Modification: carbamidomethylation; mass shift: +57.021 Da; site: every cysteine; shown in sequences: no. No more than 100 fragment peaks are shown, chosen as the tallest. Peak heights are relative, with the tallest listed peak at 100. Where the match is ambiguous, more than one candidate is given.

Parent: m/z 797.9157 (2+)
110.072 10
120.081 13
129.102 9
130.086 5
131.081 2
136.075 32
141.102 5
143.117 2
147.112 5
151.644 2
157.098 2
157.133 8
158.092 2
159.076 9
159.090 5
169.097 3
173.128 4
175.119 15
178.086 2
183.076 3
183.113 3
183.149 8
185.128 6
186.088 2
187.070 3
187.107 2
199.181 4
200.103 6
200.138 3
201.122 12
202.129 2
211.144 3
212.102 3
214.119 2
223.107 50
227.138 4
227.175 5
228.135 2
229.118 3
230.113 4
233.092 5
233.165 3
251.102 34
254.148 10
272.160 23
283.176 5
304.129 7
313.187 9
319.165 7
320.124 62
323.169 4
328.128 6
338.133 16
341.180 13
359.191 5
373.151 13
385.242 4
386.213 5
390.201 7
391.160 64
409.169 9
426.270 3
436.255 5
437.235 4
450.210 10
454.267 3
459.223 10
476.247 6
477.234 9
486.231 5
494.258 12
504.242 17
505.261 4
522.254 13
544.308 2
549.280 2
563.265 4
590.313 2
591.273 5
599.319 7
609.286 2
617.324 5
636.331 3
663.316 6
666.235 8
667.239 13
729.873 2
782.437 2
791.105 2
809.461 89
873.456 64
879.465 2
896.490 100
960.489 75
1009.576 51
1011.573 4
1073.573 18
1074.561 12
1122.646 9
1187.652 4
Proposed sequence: SYSALLSPINVGAM(+15.99)R, probability 0.99
Chemical formula: C69H115N19O22S; Monoisotopic mass: 1593.8185 Da; Share of listed intensity explained: 76%; Bonds covered: 10 of 14; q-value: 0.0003; Order not fixed by the main ion series: S1-Y2, P8-I9, G12-M14
Peak identities: 175.119 [y1 +R], 450.210 [y4 +GAM(+15.99)], 549.280 [y5 +V], 663.316 [y6 +N], 873.456 [y8 +PI], 437.235 [y8^2], 960.489 [y9 +S], 1073.573 [y10 +L], 251.102 [b2 +SY], 338.133 [b3 +S], 409.169 [b4 +A], 522.254 [b5 +L], 158.092 [y1-17], 386.213 [y4-64], 599.319 [y6-64], 809.461 [y8-64], 896.490 [y9-64], 1009.576 [y10-64], 233.092 [b2-18], 320.124 [b3-18], 391.160 [b4-18], 504.242 [b5-18], 617.324 [b6-18], 223.107 [a2], 494.258 [a5], 129.102 [internal VG-28], 131.081 [internal SA-28], 157.098 [internal VG], 157.133 [internal AL-28], 159.076 [internal SA], 173.128 [internal LS-28], 183.113 [internal LS-18], 183.149 [internal PI-28], 185.128 [internal AL], 199.181 [internal LL-28], 200.138 [internal IN-28], 201.122 [internal LS], 211.144 [internal PI], 214.119 [internal NV], 227.175 [internal LL], 228.135 [internal IN], 254.148 [internal SAL-18], 272.160 [internal SAL], 385.242 [internal SALL], 136.075 [immonium Y]

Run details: Digestion enzyme: trypsin. Analysis was carried out on Q Exactive. Fragments with a clear isotope pattern were recalculated as singly charged ions.